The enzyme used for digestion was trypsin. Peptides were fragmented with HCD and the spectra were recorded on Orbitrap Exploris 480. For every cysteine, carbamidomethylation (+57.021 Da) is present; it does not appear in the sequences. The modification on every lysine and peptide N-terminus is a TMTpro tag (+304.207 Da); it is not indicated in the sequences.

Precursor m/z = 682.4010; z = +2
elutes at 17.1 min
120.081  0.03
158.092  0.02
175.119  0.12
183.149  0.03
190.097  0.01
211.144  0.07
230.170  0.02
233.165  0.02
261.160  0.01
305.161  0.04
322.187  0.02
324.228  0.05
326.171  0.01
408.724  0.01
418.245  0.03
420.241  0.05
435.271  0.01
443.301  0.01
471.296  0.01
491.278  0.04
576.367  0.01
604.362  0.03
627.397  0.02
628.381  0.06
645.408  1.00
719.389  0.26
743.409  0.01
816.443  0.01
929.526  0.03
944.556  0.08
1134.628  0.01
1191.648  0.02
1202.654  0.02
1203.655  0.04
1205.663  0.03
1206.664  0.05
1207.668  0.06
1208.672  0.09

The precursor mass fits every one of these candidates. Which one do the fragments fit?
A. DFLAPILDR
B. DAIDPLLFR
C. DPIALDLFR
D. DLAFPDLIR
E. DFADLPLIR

DAIDPLLFR, choice B. For the b and y ions, the match counts are 3 for A, 11 for B, 6 for C, 4 for D and 3 for E.

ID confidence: very high
Fragment assignments: 120.081 -> immonium F, 158.092 -> y1-17, 175.119 -> y1, 183.149 -> PL-28 internal, 211.144 -> PL internal, 233.165 -> LF-28 internal, 261.160 -> LF internal, 305.161 -> y2-17, 322.187 -> y2, 324.228 -> PLL internal, 326.171 -> IDP internal, 418.245 -> y3-17, 420.241 -> b1, 435.271 -> y3, 471.296 -> PLLF internal, 491.278 -> b2, 576.367 -> a3, 604.362 -> b3, 628.381 -> y5-17, 645.408 -> y5, 719.389 -> b4, 743.409 -> y6-17, 816.443 -> b5, 929.526 -> b6, 944.556 -> y8